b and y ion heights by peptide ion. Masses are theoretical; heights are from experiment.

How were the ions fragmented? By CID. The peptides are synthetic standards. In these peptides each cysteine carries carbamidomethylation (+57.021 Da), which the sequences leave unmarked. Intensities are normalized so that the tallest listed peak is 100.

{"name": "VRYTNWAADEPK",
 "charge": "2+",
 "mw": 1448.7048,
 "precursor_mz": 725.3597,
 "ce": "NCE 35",
 "mz": [244.166, 256.177, 315.658, 373.208, 410.709, 419.240, 446.227, 465.719, 481.746, 488.235, 520.288, 539.259, 559.272, 597.775, 603.781, 630.309, 634.331, 652.307, 675.826, 816.389, 820.410, 891.447, 930.432, 962.484, 1031.479, 1077.511, 1194.543, 1206.554, 1303.607, 1350.644],
 "rel": [26, 2, 1, 9, 1, 1, 1, 1, 1, 5, 2, 1, 7, 1, 1, 7, 5, 1, 1, 4, 8, 13, 3, 13, 3, 82, 9, 100, 1, 1],
 "annotation": ["y2", "b2", "y6++", "y3", "b6++", "b3", "b7++", "y8++", "b8++", "y4", "b4", "b9++", "y5", "y10++", "b10++", "y6", "b5", "b11++", "y11++", "y7", "b6", "b7", "y8", "b8", "y9", "b9", "y10", "b10", "b11", "y11"]}

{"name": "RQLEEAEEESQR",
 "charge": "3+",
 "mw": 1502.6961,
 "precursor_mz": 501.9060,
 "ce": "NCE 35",
 "mz": [152.092, 175.119, 260.130, 264.150, 285.167, 303.178, 324.651, 328.672, 364.190, 389.172, 390.210, 398.251, 424.691, 428.712, 493.233, 519.252, 527.294, 557.754, 601.270, 610.276, 648.295, 656.336, 665.299, 674.305, 727.373, 777.337, 848.374, 856.416, 977.417, 985.458, 1114.501],
 "rel": [1, 14, 4, 3, 3, 25, 12, 7, 22, 12, 50, 6, 12, 53, 100, 33, 9, 95, 41, 1, 30, 30, 33, 2, 17, 10, 2, 14, 1, 4, 1],
 "annotation": ["y2++", "y1", "y4++", "b4++", "b2", "y2", "y5++", "b5++", "b6++", "y6++", "y3", "b3", "y7++", "b7++", "b8++", "y4", "b4", "b9++", "b10++", "y10++", "y5", "b5", "b11++", "y11++", "b6", "y6", "y7", "b7", "y8", "b8", "b9"]}

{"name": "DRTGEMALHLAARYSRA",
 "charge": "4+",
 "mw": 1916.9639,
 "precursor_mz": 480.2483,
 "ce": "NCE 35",
 "mz": [167.098, 187.095, 218.122, 246.156, 248.629, 265.480, 272.135, 280.127, 303.175, 326.680, 333.188, 345.647, 348.861, 362.198, 373.183, 381.166, 397.717, 410.235, 430.204, 437.708, 454.259, 474.914, 496.251, 506.237, 515.937, 522.789, 529.268, 549.619, 558.279, 559.247, 562.779, 579.331, 598.298, 601.653, 610.313, 614.849, 633.817, 652.353, 680.369, 690.288, 723.390, 761.325, 773.401, 793.399, 794.427, 874.409, 907.511, 1011.468, 1266.626],
 "rel": [1, 2, 1, 1, 1, 1, 1, 1, 1, 1, 1, 2, 46, 4, 1, 6, 14, 9, 4, 3, 100, 1, 3, 8, 3, 64, 2, 6, 3, 27, 6, 28, 5, 1, 5, 34, 1, 2, 6, 12, 1, 20, 2, 1, 1, 11, 1, 1, 1],
 "annotation": ["y3++", "b3++", "y5+++", "y2", "y4++", "y7+++", "b2", "b5++", "y8+++", "y5++", "y3", "b6++", "y9+++", "y6++", "b3", "b7++", "y7++", "y11+++", "b4", "b8++", "y8++", "b13+++", "y4", "b9++", "y14+++", "y9++", "b14+++", "y15+++", "b15+++", "b5", "b10++", "y10++", "b11++", "y16+++", "b16+++", "y11++", "b12++", "y5", "y12++", "b6", "y6", "b7", "y14++", "b14++", "y7", "b8", "y8", "b9", "b12"]}

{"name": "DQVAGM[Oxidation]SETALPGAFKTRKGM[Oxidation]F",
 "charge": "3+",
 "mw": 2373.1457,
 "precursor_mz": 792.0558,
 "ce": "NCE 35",
 "mz": [244.093, 313.122, 343.161, 370.143, 378.197, 414.198, 442.245, 471.220, 498.238, 515.779, 551.297, 579.808, 618.255, 628.334, 684.876, 705.287, 720.395, 755.387, 770.919, 810.390, 834.330, 835.440, 860.914, 878.956, 883.482, 935.378, 938.965, 952.474, 980.985, 1006.415, 1016.503, 1030.550, 1066.037, 1101.587, 1119.499, 1158.609, 1255.662, 1344.610, 1368.746],
 "rel": [7, 1, 8, 1, 1, 4, 1, 1, 1, 1, 1, 1, 2, 8, 4, 4, 4, 2, 20, 1, 1, 7, 1, 22, 1, 1, 1, 12, 66, 1, 100, 1, 44, 1, 2, 1, 1, 1, 1],
 "annotation": ["b2", "y2", "b3", "y3", "y6++", "b4", "y7++", "b5", "y4", "y8++", "y9++", "y10++", "b6", "y11++", "y12++", "b7", "y13++", "y6", "y14++", "b16++", "b8", "y15++", "b17++", "y16++", "y7", "b9", "b18++", "y17++", "y18++", "b10", "y19++", "y8", "y20++", "y9", "b11", "y10", "y11", "b14", "y12"]}

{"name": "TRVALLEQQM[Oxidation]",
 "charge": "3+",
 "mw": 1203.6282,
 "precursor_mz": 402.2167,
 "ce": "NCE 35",
 "mz": [166.053, 179.116, 258.156, 271.176, 294.112, 327.719, 392.240, 422.170, 428.262, 456.269, 520.298, 541.346, 551.213, 552.298, 654.430, 664.297, 777.381, 783.472, 848.418, 911.531],
 "rel": [67, 1, 9, 100, 18, 31, 28, 39, 3, 15, 96, 59, 43, 25, 14, 36, 1, 9, 1, 15],
 "annotation": ["y1", "b3++", "b2", "b5++", "y2", "b6++", "b7++", "y3", "b4", "b8++", "b9++", "b5", "y4", "y9++", "b6", "y5", "y6", "b7", "y7", "b8"]}

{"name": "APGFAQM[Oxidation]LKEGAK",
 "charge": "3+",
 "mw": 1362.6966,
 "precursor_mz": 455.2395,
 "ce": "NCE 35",
 "mz": [138.089, 147.113, 169.097, 218.150, 226.119, 266.658, 275.171, 323.200, 373.187, 396.718, 404.214, 444.224, 460.747, 480.752, 496.266, 532.309, 545.273, 569.800, 572.283, 573.784, 598.311, 609.303, 645.393, 646.837, 719.318, 792.428, 832.402, 920.487, 960.497, 991.524, 1089.540],
 "rel": [1, 1, 7, 1, 1, 1, 2, 1, 4, 1, 2, 2, 1, 1, 21, 1, 3, 14, 1, 1, 100, 1, 1, 27, 1, 1, 1, 1, 1, 1, 1],
 "annotation": ["y3++", "y1", "b2", "y2", "b3", "y5++", "y3", "y6++", "b4", "y7++", "y4", "b5", "y8++", "b9++", "y9++", "y5", "b10++", "y10++", "b6", "b11++", "y11++", "b12++", "y6", "y12++", "b7", "y7", "b8", "y8", "b9", "y9", "b10"]}

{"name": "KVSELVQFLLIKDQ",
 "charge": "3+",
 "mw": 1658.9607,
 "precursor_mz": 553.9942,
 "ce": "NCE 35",
 "mz": [228.171, 262.103, 279.168, 308.687, 315.203, 328.703, 365.229, 390.198, 392.732, 438.763, 444.245, 466.266, 502.792, 503.282, 522.808, 557.329, 579.350, 616.366, 635.892, 656.398, 673.390, 699.940, 716.906, 729.451, 757.453, 766.440, 784.456, 876.519, 931.525, 1004.578, 1044.609, 1157.693, 1270.777],
 "rel": [1, 3, 1, 3, 1, 3, 3, 17, 8, 5, 2, 11, 9, 38, 55, 2, 33, 36, 48, 19, 1, 100, 1, 8, 57, 3, 6, 6, 7, 1, 4, 2, 7],
 "annotation": ["b2", "y2", "b5++", "y5++", "b3", "b6++", "y6++", "y3", "b7++", "y7++", "b4", "b8++", "y8++", "y4", "b9++", "b5", "b10++", "y5", "b11++", "b6", "y11++", "b12++", "y12++", "y6", "b13++", "y13++", "b7", "y7", "b8", "y8", "b9", "b10", "b11"]}

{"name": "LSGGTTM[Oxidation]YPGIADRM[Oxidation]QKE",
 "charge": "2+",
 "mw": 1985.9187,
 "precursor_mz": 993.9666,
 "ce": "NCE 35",
 "mz": [315.166, 404.214, 416.214, 517.262, 532.264, 551.249, 580.790, 662.322, 664.297, 707.350, 735.839, 786.363, 792.363, 822.377, 827.360, 836.887, 856.393, 865.398, 893.415, 893.909, 920.440, 924.413, 937.425, 981.435, 1006.499, 1063.520, 1094.519, 1160.573, 1165.556, 1280.583, 1323.636, 1436.684, 1470.672, 1571.719, 1583.719, 1672.767, 1711.778, 1786.810],
 "rel": [1, 2, 2, 2, 1, 3, 1, 3, 4, 49, 7, 10, 10, 22, 16, 9, 13, 14, 62, 62, 58, 5, 17, 1, 3, 9, 14, 100, 8, 29, 31, 5, 5, 1, 3, 1, 4, 1],
 "annotation": ["b4", "y3", "b5", "b6", "y9++", "y4", "y10++", "y11++", "b7", "y5", "y12++", "y13++", "b15++", "y6", "b8", "y14++", "b16++", "y15++", "y7", "y16++", "b17++", "b9", "y17++", "b10", "y8", "y9", "b11", "y10", "b12", "b13", "y11", "b14", "y12", "y13", "b15", "y14", "b16", "y16"]}

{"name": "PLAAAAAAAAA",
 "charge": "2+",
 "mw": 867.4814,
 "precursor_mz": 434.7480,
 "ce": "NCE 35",
 "mz": [161.092, 211.144, 232.129, 282.181, 303.166, 353.218, 374.203, 424.255, 445.241, 495.293, 516.278, 566.330, 587.315, 637.367, 658.352, 708.404, 771.436, 779.441],
 "rel": [35, 12, 13, 6, 21, 10, 28, 19, 9, 54, 3, 35, 13, 37, 7, 100, 13, 26],
 "annotation": ["y2", "b2", "y3", "b3", "y4", "b4", "y5", "b5", "y6", "b6", "y7", "b7", "y8", "b8", "y9", "b9", "y10", "b10"]}

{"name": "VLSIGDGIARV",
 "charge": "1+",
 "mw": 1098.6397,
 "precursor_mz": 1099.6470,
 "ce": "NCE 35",
 "mz": [345.224, 470.297, 515.330, 630.357, 642.346, 687.378, 755.430, 800.462, 826.467, 887.495, 982.568, 1000.579],
 "rel": [1, 2, 98, 1, 3, 3, 1, 5, 2, 4, 25, 100],
 "annotation": ["y3", "b5", "y5", "y6", "b7", "y7", "b8", "y8", "b9", "y9", "b10", "y10"]}

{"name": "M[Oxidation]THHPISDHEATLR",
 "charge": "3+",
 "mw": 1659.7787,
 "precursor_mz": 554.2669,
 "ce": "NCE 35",
 "mz": [175.119, 195.129, 249.090, 262.108, 288.203, 295.169, 363.698, 367.176, 386.149, 389.251, 421.212, 460.288, 464.728, 468.206, 521.270, 523.208, 536.735, 569.796, 589.330, 601.256, 620.261, 636.775, 638.326, 687.299, 706.855, 726.389, 733.345, 743.841, 757.379, 820.377, 841.416, 928.448, 935.404, 1041.532, 1072.463, 1138.585, 1275.644],
 "rel": [8, 1, 7, 1, 3, 1, 85, 8, 15, 12, 9, 73, 40, 22, 60, 67, 40, 100, 68, 42, 10, 11, 57, 9, 47, 30, 16, 5, 11, 4, 6, 23, 24, 5, 1, 12, 1],
 "annotation": ["y1", "y3++", "b2", "b4++", "y2", "y5++", "y6++", "b6++", "b3", "y3", "y7++", "y4", "y8++", "b8++", "y9++", "b4", "b9++", "y10++", "y5", "b10++", "b5", "b11++", "y11++", "b12++", "y12++", "y6", "b6", "b13++", "y13++", "b7", "y7", "y8", "b8", "y9", "b9", "y10", "y11"]}

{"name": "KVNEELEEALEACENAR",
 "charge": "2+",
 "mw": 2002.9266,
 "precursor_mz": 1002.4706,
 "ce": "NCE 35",
 "mz": [360.199, 471.256, 486.238, 489.242, 517.240, 578.298, 600.299, 642.820, 646.283, 649.272, 678.338, 702.825, 713.383, 720.309, 758.353, 767.346, 842.425, 849.352, 879.896, 888.889, 915.415, 938.423, 962.436, 971.468, 1033.473, 1042.505, 1155.589, 1162.516, 1284.632, 1291.558, 1355.669, 1404.642, 1515.700, 1533.685, 1644.742, 1662.728, 1758.785, 1776.771, 1829.822, 1875.839],
 "rel": [6, 8, 7, 12, 1, 2, 11, 1, 2, 39, 2, 2, 16, 84, 3, 3, 29, 100, 6, 9, 5, 65, 88, 65, 75, 32, 48, 70, 42, 72, 20, 44, 12, 21, 13, 8, 2, 11, 4, 6],
 "annotation": ["y3", "b4", "b8++", "y4", "y9++", "b10++", "b5", "b11++", "y11++", "y5", "b12++", "y12++", "b6", "y6", "b13++", "y13++", "b7", "y7", "b15++", "y15++", "b16++", "y16++", "y8", "b8", "y9", "b9", "b10", "y10", "b11", "y11", "b12", "y12", "b13", "y13", "b14", "y14", "b15", "y15", "b16", "y16"]}